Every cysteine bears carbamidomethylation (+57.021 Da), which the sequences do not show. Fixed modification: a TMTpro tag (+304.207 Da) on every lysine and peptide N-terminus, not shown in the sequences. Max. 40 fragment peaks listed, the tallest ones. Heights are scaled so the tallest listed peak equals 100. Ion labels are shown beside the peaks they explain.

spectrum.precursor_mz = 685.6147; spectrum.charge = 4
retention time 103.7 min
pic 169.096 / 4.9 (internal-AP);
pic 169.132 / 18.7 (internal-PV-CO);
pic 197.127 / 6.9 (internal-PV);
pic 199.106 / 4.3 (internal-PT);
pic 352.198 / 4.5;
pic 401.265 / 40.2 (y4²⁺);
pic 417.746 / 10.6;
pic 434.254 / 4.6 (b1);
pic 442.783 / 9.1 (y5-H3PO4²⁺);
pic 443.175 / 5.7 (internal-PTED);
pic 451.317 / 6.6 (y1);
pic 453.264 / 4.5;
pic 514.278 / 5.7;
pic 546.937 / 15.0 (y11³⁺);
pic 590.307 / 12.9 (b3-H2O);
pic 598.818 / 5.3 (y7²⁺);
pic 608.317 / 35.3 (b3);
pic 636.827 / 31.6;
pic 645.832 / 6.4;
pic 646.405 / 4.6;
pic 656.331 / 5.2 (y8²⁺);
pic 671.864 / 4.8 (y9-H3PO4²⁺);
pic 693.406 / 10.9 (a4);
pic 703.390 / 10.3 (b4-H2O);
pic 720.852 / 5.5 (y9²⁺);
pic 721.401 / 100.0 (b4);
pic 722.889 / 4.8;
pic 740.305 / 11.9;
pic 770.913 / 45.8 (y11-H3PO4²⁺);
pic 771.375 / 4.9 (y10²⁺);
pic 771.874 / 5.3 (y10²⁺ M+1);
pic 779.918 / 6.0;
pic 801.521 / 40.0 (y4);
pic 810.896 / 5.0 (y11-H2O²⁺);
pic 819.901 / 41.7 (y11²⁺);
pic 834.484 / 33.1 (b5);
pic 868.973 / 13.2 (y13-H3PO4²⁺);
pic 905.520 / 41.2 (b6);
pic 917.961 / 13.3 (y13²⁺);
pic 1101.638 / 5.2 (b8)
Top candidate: ESSIIAPVPTEDVDT[Phospho]PPRK [99%]
Modifications: phosphorylation on T15 | Monoisotopic mass: 2738.4389 Da | Intensity explained: 86% | Bond coverage: 12 of 18 | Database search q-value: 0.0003 | Observed mass: 2738.430 Da | Stretches of unproven order: P7-V8, V13-T15, P16-R18

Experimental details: Conditions of this sample: fraction: 6. The peptides result from digestion with trypsin. Acquired with HCD fragmentation.